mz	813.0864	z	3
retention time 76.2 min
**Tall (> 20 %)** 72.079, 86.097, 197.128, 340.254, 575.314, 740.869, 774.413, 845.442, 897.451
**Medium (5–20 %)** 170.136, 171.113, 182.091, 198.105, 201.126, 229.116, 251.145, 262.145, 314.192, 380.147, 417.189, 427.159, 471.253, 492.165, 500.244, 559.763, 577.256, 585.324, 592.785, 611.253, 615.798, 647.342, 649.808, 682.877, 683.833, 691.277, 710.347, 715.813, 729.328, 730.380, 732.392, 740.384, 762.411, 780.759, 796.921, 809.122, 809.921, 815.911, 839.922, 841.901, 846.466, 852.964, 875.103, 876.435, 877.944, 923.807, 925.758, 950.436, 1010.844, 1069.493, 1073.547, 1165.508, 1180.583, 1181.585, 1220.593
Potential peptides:
- LSIGIEHSDDIIADLAQALEASR (0.90)
Monoisotopic mass: 2436.2496 Da; Backbone bonds with an ion: 8 of 22; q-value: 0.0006; Source protein: O-acetylhomoserine (Thiol)-lyase (PP_2528, Q88JW9); Residues: 402-424; Observed mass: 2436.237 Da; Order not fixed by the main ion series: L1-S2, I3-I11, Q17-A18, L19-R23
Fragment ions: y_5 = 575.314 | y_7 = 774.413 | y_8 = 845.442 | y_10 = 1073.547 | b_2 = 201.126 | b_11 = 1180.583 | b_12^2 = 647.342 | b_14^2 = 740.384 | b_15^2 = 796.921 | y_9-NH3^2 = 471.253 | b_7-H2O = 732.392 | immonium L/I = 86.097 | b_11 13C = 1181.585

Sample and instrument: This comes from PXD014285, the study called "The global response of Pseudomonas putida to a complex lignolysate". The material is from Pseudomonas putida KT2440. Pseudomonas putida KT2440 was grown on a lignin-derived liquor from sorghum biomass (BCD liquor) and on a model aromatic compound to compare global protein responses. Proteomics of cell pellets was compared across culture conditions and growth times. Experimental condition: strain: KT2440; material: cell pellet; time: 10 hours. Protein cleavage by trypsin. Recorded on 6550 iFunnel Q-TOF LC/MS.